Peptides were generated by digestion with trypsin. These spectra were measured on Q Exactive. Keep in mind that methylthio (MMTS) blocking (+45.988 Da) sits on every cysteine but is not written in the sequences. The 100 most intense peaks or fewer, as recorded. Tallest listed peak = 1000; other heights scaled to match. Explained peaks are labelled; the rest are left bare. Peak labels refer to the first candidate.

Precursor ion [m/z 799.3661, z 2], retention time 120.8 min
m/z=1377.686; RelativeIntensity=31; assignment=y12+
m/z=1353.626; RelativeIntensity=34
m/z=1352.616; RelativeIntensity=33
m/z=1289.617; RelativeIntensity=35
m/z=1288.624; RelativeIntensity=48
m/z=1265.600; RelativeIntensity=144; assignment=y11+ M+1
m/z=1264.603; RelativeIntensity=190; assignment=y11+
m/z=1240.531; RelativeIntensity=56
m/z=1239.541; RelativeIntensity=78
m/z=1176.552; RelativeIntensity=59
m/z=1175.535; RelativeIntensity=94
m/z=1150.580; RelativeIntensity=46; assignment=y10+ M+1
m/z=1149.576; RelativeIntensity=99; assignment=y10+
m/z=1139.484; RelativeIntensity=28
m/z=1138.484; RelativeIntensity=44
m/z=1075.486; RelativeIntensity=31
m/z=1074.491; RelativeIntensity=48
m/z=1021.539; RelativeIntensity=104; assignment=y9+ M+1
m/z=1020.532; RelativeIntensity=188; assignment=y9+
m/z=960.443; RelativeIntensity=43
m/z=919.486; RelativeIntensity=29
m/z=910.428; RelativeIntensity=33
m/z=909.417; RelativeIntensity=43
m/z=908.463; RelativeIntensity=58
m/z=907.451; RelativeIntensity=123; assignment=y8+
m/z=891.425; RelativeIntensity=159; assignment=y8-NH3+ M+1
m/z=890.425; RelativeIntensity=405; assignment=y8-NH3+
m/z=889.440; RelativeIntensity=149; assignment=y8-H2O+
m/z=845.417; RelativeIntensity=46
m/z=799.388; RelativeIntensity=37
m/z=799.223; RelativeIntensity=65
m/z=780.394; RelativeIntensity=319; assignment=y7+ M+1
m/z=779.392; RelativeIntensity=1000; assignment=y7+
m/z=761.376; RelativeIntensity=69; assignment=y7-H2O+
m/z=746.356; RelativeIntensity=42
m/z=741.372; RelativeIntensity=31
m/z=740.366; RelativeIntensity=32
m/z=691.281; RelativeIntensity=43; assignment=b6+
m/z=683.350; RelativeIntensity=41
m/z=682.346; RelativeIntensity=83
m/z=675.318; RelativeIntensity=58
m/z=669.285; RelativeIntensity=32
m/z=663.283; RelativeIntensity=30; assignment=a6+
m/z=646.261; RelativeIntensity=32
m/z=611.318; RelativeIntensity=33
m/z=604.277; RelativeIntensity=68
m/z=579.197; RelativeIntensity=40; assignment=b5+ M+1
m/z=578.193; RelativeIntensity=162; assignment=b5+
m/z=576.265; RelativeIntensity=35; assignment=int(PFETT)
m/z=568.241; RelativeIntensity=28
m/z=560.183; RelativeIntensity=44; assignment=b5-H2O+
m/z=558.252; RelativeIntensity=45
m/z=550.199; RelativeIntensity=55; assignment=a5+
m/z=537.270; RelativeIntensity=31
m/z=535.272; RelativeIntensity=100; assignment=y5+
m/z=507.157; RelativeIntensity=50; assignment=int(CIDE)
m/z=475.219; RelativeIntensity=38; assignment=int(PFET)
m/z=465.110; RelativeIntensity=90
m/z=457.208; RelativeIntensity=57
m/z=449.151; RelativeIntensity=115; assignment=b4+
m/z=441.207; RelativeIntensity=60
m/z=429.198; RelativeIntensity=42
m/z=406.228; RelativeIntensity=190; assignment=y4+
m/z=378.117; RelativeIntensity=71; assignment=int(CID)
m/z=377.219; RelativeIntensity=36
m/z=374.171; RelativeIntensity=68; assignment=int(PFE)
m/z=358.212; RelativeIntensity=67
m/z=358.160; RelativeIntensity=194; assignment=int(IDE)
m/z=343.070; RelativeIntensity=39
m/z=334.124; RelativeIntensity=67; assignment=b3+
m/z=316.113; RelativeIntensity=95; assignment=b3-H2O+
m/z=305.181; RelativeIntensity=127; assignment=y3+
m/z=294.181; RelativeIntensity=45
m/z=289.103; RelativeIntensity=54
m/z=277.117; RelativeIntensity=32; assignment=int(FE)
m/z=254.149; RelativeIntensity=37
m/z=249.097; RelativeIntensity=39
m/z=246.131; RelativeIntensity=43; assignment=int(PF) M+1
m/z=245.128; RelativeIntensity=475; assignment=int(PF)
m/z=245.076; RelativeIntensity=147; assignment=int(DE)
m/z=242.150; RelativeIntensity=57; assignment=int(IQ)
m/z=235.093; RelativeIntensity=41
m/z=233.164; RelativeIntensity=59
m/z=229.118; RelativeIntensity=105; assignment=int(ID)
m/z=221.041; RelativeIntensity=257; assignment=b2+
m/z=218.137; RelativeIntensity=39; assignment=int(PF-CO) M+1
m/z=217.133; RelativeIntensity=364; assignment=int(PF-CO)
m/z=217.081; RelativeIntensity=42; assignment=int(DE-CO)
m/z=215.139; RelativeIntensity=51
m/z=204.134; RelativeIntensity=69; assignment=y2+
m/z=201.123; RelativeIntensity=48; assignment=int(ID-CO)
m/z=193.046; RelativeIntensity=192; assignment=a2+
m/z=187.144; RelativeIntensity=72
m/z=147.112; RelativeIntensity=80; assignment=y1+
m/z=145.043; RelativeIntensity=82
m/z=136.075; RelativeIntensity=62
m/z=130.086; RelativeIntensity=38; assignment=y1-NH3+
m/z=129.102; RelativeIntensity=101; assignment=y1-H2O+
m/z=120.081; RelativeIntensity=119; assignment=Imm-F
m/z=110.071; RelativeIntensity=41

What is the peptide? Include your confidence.
1. ACIDEIQPFETTGK	99%

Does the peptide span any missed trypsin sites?
None present.